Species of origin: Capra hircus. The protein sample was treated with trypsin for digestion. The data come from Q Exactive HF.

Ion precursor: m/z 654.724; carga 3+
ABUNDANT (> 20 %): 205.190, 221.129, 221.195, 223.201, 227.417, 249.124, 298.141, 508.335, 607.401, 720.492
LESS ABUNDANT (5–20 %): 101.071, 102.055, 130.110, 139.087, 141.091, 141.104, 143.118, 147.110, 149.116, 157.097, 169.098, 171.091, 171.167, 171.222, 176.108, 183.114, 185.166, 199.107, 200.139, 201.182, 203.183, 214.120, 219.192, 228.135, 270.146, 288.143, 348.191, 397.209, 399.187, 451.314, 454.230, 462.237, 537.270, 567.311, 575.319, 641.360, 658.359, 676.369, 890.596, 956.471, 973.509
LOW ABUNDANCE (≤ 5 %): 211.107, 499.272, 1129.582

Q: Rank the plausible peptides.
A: TFVNITPAEVGILVGK(+304.21) - 0.99

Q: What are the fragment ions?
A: immonium E at 102.055, int. PA-CO at 141.104, int. VG at 157.097, int. PA at 169.098, int. TP at 199.107, int. NI-CO at 200.139, int. VN at 214.120, a2 at 221.129, int. NI at 228.135, b2 at 249.124, int. TPA at 270.146, int. PAE at 298.141, b3 at 348.191, int. PAEV at 397.209, int. TPAE at 399.187, y1 at 451.314, int. PAEVG at 454.230, b4 at 462.237, y2 at 508.335, int. PAEVGI at 567.311, b5 at 575.319, y3 at 607.401, b6-H2O at 658.359, b6 at 676.369, y4 at 720.492, y6 at 890.596, b9-NH3 at 956.471, b9 at 973.509, b11 at 1129.582

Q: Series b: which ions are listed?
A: b2, b3, b4, b5, b6, b9 and b11.

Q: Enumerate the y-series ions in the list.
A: y1, y2, y3, y4 and y6.